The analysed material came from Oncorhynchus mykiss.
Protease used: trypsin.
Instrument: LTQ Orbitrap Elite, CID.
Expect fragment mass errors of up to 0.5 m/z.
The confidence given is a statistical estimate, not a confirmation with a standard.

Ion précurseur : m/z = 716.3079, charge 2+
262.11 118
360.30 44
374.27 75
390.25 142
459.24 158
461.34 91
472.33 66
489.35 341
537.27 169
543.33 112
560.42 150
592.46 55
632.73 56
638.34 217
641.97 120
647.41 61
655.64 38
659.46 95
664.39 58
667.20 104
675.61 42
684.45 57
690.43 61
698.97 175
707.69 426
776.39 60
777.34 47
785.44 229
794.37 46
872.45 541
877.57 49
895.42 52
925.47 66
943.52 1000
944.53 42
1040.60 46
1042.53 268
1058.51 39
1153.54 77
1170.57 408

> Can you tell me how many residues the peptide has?
Length: 12 residues.

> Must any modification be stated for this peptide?
Yes. Modification entry: oxidation on M2.

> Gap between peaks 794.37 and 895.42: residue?
Here the gap is 101.05, a match for threonine (T) with its residue mass of 101.05.

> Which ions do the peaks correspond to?
m/z 374.27: y3
m/z 537.27: y4
m/z 638.34: y5
m/z 785.44: y6
m/z 872.45: y7
m/z 943.52: y8
m/z 1042.53: y9
m/z 1170.57: y10
m/z 659.46: y11^2
m/z 262.11: b2
m/z 390.25: b3
m/z 489.35: b4
m/z 560.42: b5
m/z 647.41: b6
m/z 794.37: b7
m/z 895.42: b8
m/z 1058.51: b9
m/z 641.97: b11^2
m/z 925.47: y8-H2O
m/z 1153.54: y10-NH3
m/z 472.33: b4-NH3
m/z 543.33: b5-NH3
m/z 776.39: b7-H2O
m/z 877.57: b8-H2O
m/z 1040.60: b9-H2O
m/z 461.34: a4
m/z 707.69: p-H2O^2
m/z 944.53: y8 isotope

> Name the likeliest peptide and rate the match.
NM(ox)QVASFTYSHM (99%)

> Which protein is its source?
Vitellogenin (vtg1, Q92093), residues 580 to 591; number of other genes with the same peptide: 33.

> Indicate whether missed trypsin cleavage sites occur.
Zero.